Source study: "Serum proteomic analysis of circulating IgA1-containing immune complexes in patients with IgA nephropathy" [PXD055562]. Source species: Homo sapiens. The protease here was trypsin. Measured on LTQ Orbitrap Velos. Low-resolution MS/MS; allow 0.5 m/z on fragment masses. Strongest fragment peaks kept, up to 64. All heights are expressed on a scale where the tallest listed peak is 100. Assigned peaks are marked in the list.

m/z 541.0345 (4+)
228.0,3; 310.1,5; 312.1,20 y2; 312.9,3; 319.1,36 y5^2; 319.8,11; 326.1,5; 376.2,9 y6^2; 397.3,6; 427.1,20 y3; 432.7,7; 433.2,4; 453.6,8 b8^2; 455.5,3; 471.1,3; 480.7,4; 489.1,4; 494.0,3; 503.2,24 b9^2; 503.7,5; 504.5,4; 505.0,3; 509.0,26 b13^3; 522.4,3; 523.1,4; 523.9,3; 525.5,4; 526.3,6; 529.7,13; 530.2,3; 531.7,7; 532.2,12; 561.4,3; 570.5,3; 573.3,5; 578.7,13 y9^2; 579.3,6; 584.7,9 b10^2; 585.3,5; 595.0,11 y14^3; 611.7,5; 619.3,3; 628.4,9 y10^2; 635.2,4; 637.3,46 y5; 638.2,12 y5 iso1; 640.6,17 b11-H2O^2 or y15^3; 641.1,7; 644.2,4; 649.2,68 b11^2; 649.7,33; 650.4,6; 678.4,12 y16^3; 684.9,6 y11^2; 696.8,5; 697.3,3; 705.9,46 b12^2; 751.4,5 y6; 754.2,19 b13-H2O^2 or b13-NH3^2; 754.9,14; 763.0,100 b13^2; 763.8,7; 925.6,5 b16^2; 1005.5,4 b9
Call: GAIHREELVYELNPLDHR
Assignment confidence: 99%
Modified residues: none | Backbone bonds with an ion: 11 of 17 | Residues the ladder does not order: G1-A2, I3-H4, R5-E7, P14-L15, H17-R18